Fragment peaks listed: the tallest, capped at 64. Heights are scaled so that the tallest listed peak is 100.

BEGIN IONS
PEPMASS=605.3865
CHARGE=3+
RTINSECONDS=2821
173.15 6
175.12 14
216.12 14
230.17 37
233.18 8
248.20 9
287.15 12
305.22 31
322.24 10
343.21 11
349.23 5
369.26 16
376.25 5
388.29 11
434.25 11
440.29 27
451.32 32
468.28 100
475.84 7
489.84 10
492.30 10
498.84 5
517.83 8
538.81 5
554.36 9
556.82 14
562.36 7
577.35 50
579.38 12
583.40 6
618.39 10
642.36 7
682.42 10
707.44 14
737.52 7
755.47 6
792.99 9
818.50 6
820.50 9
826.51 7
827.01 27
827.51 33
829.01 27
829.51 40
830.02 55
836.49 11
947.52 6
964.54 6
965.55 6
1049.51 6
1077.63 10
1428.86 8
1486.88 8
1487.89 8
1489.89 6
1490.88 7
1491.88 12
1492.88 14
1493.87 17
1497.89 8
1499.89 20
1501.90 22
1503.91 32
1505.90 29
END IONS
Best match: [+304.2071]-K[+304.2071]LQEQQK[+304.2071], probability 0.99
PTMs: a TMTpro tag on the N-terminus, a TMTpro tag on K1 and a TMTpro tag on K7
Theoretical neutral mass: 1813.1243 Da
Mass error: +7.4 ppm
Explained intensity: 20%
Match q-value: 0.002
Organism: Mus musculus
Peak identities:
451.32,y1
579.38,y2
707.44,y3
836.49,y4
964.54,y5
1077.63,y6
737.52,b1
369.26,b1²⁺
489.84,b3²⁺
554.36,b4²⁺
618.39,b5²⁺
682.42,b6²⁺
562.36,y2-NH3
947.52,y5-NH3
305.22,intact tag
965.55,y5 13C

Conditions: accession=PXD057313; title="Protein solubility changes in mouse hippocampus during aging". Material from Mus musculus was analysed. Conditions of this sample: run type: fraction series; material: hippocampus; fraction: 13. Digested with trypsin. Fragmentation by HCD; spectra measured on Orbitrap Exploris 480.